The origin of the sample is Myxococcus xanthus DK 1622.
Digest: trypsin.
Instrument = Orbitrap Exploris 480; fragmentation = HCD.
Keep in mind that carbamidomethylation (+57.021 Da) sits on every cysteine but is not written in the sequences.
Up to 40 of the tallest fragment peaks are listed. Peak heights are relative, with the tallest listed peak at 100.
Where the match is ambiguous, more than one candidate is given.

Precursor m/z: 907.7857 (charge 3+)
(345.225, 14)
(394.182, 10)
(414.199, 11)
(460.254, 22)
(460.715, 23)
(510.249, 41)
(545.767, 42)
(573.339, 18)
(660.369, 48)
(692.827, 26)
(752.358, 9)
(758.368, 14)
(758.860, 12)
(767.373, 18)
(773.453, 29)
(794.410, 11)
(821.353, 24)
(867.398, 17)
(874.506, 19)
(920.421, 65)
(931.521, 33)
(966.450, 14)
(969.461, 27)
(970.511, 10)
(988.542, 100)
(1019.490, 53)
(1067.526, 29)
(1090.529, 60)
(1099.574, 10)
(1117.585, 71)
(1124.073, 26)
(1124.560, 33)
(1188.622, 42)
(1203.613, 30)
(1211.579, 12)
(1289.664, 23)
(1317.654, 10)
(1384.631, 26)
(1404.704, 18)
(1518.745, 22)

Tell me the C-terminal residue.
R (arginine).

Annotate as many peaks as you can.
345.225 [y3], 394.182 [b4], 414.199 [ALND internal], 460.254 [y4], 460.715 [b10++], 510.249 [b11++], 545.767 [b12++], 573.339 [y5], 660.369 [y6], 758.368 [b16-H2O++], 758.860 [b16-NH3++], 767.373 [b16++], 773.453 [y7], 821.353 [b9], 874.506 [y8], 920.421 [b10], 931.521 [y9], 966.450 [b21-NH3++], 988.542 [y10], 1019.490 [b11], 1090.529 [b12], 1099.574 [y11-H2O], 1117.585 [y11], 1188.622 [y12], 1203.613 [b13], 1289.664 [y13], 1317.654 [b14], 1404.704 [y14], 1518.745 [y15]

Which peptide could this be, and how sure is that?
- AGQHPDSGAVVALNDTAEGGTLSLDAVR, 0.99

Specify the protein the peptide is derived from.
N-acetylmuramoyl-L-alanine amidase (MXAN_2814, Q1D8J2), residues 199 to 226.

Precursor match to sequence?
The calculated m/z is 907.7861, so the error is -0.5 ppm.